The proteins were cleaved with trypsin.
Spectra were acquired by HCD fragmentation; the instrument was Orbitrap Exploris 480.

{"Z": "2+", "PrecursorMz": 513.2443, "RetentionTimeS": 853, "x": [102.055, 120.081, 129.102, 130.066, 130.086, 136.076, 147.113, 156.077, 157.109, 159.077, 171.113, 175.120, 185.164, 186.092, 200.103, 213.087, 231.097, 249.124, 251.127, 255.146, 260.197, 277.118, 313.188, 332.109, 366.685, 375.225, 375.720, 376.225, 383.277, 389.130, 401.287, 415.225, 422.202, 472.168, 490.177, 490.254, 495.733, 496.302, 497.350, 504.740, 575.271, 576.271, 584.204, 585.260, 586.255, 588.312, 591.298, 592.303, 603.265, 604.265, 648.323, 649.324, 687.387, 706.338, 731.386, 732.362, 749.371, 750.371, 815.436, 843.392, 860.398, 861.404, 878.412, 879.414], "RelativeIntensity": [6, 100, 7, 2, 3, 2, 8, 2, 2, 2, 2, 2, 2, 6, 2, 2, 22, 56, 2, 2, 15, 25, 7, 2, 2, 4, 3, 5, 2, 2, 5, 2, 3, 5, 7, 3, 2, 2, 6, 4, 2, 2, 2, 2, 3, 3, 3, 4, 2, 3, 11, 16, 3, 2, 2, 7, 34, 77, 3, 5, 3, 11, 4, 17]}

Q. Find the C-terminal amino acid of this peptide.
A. Lysine (K)

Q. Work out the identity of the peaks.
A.
- immonium E, 102.055
- immonium F, 120.081
- y1-H2O, 129.102
- y1-NH3, 130.086
- y1, 147.113
- internal-TG, 159.077
- internal-ET-H2O, 213.087
- internal-ET, 231.097
- a2, 249.124
- y2, 260.197
- b2, 277.118
- internal-TDD, 332.109
- y3, 375.225
- internal-GTDD, 389.130
- y4, 490.254
- y5, 591.298
- y6, 648.323
- y7, 749.371
- y8-H2O, 860.398
- y8, 878.412

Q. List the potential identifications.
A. FETGTDDLK [0.99]

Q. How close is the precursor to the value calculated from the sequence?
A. Theory gives m/z 513.2429; the error is then +2.7 ppm.

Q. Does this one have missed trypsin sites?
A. It has none.